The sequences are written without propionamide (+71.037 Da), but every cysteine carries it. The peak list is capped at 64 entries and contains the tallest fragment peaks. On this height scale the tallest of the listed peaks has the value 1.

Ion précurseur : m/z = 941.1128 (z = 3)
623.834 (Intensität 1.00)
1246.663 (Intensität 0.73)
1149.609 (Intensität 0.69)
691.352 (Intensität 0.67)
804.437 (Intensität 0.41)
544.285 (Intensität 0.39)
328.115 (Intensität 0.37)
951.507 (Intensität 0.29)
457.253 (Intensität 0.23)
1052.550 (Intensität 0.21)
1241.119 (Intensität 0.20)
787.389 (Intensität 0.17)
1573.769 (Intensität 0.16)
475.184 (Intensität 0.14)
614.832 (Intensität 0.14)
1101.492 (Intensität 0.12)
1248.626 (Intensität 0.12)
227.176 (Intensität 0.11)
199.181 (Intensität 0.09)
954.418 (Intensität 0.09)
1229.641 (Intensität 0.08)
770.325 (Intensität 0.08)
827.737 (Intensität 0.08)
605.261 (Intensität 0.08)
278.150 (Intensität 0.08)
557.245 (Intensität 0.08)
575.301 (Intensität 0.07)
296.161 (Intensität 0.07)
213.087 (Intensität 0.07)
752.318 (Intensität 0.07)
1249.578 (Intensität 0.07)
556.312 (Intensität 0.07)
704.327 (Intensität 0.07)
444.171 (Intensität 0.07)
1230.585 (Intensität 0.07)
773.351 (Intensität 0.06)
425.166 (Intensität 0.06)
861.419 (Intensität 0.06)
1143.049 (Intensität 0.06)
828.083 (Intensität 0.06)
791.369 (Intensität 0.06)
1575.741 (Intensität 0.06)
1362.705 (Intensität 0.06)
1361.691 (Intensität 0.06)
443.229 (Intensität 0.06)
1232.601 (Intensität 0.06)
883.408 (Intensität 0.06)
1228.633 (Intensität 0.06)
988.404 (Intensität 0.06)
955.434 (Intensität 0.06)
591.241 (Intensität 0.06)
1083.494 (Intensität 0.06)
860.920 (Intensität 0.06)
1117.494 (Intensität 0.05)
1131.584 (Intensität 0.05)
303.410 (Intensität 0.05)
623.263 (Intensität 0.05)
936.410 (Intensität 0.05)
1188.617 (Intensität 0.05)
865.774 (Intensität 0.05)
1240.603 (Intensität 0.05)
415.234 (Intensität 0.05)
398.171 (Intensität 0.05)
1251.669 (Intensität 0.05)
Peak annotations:
457.253	y4
544.285	y5 +S
691.352	y6 +F
804.437	y7 +I
951.507	y8 +F
1052.550	y9 +T
1149.609	y10 +P
1246.663	y11 +P
623.834	y11++
1361.691	y12 +D
1573.769	y14 +PD
787.389	y14++
860.920	y15++ +F
704.327	b6
954.418	b8 +SY
1101.492	b9 +F
1229.641	y11-NH3
614.832	y11-H2O++
296.161	b3-H2O
773.351	b7-H2O
936.410	b8-H2O
213.087	internal-PD
328.115	internal-PDD
398.171	internal-FSY
425.166	internal-PDDP
443.229	internal-PPTF
444.171	internal-AEQD
475.184	internal-FPDD
556.312	internal-PPTFI
861.419	y15++ 13C
1362.705	y12 13C
Possible identities:
  IAEQDFSYFFPDDPPTFIFSPANR, 99%
Calculated mass: 2820.3071 Da
Error: +3.3 ppm
Measured neutral mass: 2820.317 Da

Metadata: The analysed material came from Homo sapiens. Whole-cell lysates of DIPG cells immunoprecipitated with anti-Flag affinity gel, eluates run on SDS-PAGE, Coomassie-stained bands excised, in-gel digested and analysed by LC-MS/MS on a Q Exactive HF; database search against human UniProt at 1% FDR. Sample details: material: anti-Flag immunoprecipitate from whole-cell lysate; extract: Flag affinity pull-down, SDS-PAGE gel bands. Protein cleavage by trypsin. The measurements used Q Exactive HF as the mass spectrometer and HCD for fragmentation.